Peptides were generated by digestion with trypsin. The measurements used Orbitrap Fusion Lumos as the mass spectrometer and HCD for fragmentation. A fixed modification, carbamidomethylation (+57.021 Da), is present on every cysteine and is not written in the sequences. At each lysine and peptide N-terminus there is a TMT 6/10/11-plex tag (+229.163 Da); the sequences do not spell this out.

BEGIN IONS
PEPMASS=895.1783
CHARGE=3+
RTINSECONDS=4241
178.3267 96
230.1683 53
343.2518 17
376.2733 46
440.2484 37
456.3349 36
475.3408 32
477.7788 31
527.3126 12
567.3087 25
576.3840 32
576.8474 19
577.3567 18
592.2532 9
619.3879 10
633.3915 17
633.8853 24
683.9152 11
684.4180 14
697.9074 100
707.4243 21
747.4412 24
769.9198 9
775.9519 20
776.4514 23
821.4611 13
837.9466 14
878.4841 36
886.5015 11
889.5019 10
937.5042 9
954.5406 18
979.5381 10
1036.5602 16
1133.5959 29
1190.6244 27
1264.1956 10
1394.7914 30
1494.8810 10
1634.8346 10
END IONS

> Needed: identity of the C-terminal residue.
Lysine (K).

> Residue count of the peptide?
Peptide length = 22 residues.

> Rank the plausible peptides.
AALRPTDVVLEVGPGTGNMTVK (0.99)

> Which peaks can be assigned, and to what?
whole tag (230.1683), y1 (376.2733), y2 (475.3408), b7(2+) (477.7788), b8(2+) (527.3126), y9(2+) (567.3087), y3 (576.3840), b9(2+) (576.8474), b10(2+) (633.3915), b11(2+) (697.9074), y4 (707.4243), b12(2+) (747.4412), b13(2+) (775.9519), b13(2+)+i (776.4514), y5 (821.4611), y6 (878.4841), p-NH3(3+) (889.5019), b7 (954.5406), y7 (979.5381), y8 (1036.5602), y9 (1133.5959), y10 (1190.6244), b11 (1394.7914)